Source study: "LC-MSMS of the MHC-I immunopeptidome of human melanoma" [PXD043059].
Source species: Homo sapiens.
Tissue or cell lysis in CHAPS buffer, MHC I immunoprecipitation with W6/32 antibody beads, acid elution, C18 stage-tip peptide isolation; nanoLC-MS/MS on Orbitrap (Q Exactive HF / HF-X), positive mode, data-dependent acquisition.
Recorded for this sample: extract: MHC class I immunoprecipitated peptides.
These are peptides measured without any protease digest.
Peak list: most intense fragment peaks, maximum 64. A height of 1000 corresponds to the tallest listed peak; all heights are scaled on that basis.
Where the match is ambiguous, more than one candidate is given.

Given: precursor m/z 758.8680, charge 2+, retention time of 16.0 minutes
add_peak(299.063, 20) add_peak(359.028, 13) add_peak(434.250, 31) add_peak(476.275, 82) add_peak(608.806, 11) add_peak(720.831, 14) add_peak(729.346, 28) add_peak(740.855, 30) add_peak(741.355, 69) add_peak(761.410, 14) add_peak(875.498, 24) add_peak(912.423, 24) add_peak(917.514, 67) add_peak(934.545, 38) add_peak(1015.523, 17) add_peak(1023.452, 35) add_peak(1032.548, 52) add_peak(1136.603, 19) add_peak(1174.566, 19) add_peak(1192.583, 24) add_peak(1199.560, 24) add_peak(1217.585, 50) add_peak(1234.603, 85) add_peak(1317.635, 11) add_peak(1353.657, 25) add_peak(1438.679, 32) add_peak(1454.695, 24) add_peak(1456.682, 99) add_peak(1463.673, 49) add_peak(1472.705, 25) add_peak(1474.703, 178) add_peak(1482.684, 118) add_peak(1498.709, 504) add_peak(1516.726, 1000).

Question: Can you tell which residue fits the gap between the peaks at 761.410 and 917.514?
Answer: A gap of 156.104 fits arginine (R), residue mass 156.101.

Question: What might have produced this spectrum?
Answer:
  RYRERRDSDTY - 0.99

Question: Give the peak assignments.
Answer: 912.423 -> y7 | 476.275 -> b3 | 761.410 -> b5 | 917.514 -> b6 | 1032.548 -> b7 | 1234.603 -> b9 | 1023.452 -> y8-H2O | 1015.523 -> b7-NH3 | 1217.585 -> b9-NH3 | 608.806 -> b9-H2O(2+) | 1317.635 -> b10-H2O | 1516.726 -> precursor